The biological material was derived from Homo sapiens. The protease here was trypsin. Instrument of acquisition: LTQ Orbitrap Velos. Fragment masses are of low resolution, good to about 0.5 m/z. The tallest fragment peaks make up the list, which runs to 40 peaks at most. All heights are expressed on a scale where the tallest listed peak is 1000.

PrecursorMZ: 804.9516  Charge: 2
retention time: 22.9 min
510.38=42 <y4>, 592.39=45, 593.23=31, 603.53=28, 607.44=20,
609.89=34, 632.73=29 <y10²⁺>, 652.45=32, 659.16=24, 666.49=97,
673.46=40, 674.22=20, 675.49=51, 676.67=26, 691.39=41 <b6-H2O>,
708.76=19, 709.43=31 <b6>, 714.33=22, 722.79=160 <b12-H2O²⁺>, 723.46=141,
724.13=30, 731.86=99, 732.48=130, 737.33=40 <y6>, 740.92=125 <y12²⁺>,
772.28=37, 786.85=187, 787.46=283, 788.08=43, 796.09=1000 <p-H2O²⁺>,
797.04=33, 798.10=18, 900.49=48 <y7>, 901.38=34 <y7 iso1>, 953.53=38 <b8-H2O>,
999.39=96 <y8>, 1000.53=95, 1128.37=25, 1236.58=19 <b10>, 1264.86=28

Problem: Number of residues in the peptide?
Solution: It contains 13 residues.

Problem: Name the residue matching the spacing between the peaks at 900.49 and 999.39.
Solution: The distance between the peaks is 98.90, which fits the residue mass of valine (V), 99.07.

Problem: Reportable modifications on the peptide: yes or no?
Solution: No.

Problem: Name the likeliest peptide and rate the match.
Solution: EQSHKVYVQHLLK [99%]

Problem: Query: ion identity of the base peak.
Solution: The signal at m/z 796.09 is annotated p-H2O²⁺: the whole peptide after loss of water.

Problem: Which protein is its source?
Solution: NADPH--cytochrome P450 reductase (POR, P16435), residues 598 to 610.

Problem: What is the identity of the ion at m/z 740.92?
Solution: m/z 740.92 corresponds to y12²⁺, i.e. the last 12 residues (QSHKVYVQHLLK), charge 2+.